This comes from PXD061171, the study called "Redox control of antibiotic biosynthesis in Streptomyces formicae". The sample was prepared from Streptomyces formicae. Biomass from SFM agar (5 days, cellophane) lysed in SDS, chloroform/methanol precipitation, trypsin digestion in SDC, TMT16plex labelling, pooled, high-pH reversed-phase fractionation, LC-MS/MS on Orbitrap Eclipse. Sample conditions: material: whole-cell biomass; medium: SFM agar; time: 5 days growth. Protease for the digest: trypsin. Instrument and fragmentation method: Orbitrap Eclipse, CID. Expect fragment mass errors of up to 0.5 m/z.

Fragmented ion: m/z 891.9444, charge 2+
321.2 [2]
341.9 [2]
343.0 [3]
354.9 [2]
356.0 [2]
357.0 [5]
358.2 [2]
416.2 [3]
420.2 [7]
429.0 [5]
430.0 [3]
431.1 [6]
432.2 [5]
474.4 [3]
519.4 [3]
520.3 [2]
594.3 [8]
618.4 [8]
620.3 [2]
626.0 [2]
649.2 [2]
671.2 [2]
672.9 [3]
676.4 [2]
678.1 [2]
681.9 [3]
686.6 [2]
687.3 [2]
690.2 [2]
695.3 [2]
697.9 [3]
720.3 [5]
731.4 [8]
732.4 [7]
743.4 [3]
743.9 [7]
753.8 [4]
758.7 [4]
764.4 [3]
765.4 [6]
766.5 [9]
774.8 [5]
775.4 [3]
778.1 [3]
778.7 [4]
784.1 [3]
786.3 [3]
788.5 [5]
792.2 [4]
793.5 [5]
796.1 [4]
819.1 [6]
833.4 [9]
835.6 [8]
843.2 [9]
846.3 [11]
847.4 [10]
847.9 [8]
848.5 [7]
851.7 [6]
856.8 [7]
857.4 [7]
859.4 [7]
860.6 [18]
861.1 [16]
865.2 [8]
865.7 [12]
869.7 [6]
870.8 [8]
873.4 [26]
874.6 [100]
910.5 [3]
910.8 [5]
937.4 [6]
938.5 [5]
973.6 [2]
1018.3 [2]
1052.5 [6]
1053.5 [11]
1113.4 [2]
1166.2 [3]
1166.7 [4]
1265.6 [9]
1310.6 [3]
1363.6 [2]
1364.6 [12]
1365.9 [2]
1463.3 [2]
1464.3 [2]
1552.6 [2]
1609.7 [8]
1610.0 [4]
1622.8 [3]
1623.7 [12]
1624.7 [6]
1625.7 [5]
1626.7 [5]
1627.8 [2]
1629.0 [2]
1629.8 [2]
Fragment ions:
846.3 y(7)
618.4 b(3)
731.4 y(6)
420.2 b(1)
1052.5 b(7)
765.4 b(4)
937.4 b(6)
519.4 b(2)
474.4 y(4)
1018.3 y(9)
Putative peptide: (+304.21)-DVVFGDDQEALDR (prob. 90%)
Modifications: a TMTpro tag on the N-terminus
Calculated mass: 1781.8756 Da
Explained intensity: 10%
Protein: Malonyl CoA-acyl carrier protein transacylase (KY5_7334, A0A291QLB3)
Protein's organism: Streptomyces formicae
Observed mass: 1781.874 Da
Order taken from the database: G5-D6, Q8-E9, A10-R13